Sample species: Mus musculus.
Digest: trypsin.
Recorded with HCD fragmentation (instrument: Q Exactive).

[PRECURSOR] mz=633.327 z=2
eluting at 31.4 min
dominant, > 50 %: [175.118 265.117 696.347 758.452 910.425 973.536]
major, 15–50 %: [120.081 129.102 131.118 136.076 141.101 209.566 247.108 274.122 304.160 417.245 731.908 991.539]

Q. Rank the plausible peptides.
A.
1. EYSQK[GG]VLER, 99%

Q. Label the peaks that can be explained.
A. y1 (175.118), y2 (304.160), y3 (417.245), y5 (758.452), y7 (973.536), a2 (265.117), imm(Y) (136.076)

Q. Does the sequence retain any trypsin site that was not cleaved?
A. The peptide contains none.

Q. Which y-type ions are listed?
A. y1, y2, y3, y5 and y7.

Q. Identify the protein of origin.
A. Tetratricopeptide repeat protein 9C (Ttc9c, Q810A3), residues 95 to 103.